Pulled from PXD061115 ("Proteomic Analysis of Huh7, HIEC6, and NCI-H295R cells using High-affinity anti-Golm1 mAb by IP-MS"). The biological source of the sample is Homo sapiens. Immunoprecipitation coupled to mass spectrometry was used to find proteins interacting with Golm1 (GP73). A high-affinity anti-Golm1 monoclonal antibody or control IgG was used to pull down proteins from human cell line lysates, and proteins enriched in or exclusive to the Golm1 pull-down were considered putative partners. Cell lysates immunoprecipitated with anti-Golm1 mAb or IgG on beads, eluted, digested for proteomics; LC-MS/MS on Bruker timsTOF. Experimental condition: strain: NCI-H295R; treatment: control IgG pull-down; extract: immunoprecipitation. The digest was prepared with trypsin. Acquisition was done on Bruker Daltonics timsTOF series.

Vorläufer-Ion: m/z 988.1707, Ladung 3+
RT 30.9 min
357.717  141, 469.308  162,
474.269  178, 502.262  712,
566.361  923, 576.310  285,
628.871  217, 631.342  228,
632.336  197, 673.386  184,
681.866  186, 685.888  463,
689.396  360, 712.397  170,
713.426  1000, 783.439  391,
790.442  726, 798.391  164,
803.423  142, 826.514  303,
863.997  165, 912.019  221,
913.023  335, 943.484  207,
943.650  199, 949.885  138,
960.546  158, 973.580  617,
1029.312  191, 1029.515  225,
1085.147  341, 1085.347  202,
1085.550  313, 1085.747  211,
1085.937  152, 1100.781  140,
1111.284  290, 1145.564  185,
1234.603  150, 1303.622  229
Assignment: C[Carbamidomethyl]PTC[Carbamidomethyl]HKC[Carbamidomethyl]PVPELLGGPSVFIFPPKPK
Certainty: high
Modifications: carbamidomethylation on C1, carbamidomethylation on C4 and carbamidomethylation on C7; Calculated monoisotopic mass: 2961.5067 Da; Error: -5.6 ppm; Intensity explained: 33%; Backbone bonds with an ion: 8 of 25; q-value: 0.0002; Peptide ends: one end was not made by the enzyme; Stretches of unproven order: C1-V9, P10-L13, P16-V18, P23-K26
What each peak is:
357.717  141 ?, 469.308  162 y4,
474.269  178 ?, 502.262  712 ?,
566.361  923 y5, 576.310  285 ?,
628.871  217 y11++, 631.342  228 ?,
632.336  197 ?, 673.386  184 ?,
681.866  186 ?, 685.888  463 y13++,
689.396  360 ?, 712.397  170 ?,
713.426  1000 y6, 783.439  391 ?,
790.442  726 ?, 798.391  164 ?,
803.423  142 ?, 826.514  303 y7,
863.997  165 ?, 912.019  221 y17++,
913.023  335 ?, 943.484  207 ?,
943.650  199 ?, 949.885  138 ?,
960.546  158 ?, 973.580  617 y8,
1029.312  191 ?, 1029.515  225 ?,
1085.147  341 ?, 1085.347  202 ?,
1085.550  313 ?, 1085.747  211 ?,
1085.937  152 ?, 1100.781  140 ?,
1111.284  290 ?, 1145.564  185 ?,
1234.603  150 ?, 1303.622  229 ?